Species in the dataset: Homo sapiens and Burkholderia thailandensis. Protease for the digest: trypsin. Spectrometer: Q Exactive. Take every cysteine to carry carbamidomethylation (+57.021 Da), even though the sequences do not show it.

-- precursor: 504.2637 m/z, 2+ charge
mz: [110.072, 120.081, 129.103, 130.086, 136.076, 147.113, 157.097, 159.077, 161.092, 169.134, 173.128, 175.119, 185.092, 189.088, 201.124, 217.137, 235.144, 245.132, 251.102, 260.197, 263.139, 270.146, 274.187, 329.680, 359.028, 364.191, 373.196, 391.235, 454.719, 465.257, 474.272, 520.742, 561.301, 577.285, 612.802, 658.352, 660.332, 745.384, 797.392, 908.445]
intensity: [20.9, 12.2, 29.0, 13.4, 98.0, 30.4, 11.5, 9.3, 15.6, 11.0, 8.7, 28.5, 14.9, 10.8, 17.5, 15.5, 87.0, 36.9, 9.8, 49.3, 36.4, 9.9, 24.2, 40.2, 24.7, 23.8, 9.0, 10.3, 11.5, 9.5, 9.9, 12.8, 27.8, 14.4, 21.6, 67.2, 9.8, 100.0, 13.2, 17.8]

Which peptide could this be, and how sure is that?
{"VYSPSAEVR": 0.99}

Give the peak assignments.
  136.076 Y immonium
  157.097 SP-CO internal
  159.077 SA internal
  175.119 y(1)
  185.092 SP internal
  235.144 a(2)
  251.102 YS internal
  263.139 b(2)
  274.187 y(2)
  329.680 y(6) 2+
  364.191 y(7)-H2O 2+
  373.196 y(7) 2+
  474.272 y(4)
  561.301 y(5)
  658.352 y(6)
  745.384 y(7)
  908.445 y(8)

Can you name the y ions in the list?
y1, y2, y4, y5, y6, y7 and y8.

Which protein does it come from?
Gamma-butyrobetaine hydroxylase-like N-terminal domain-containing protein (C7S16_2920, A0AAW9D518, Burkholderia thailandensis), residues 41 to 49.

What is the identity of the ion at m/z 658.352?
m/z 658.352, ion y(6), the last 6 residues (PSAEVR), charge 1+.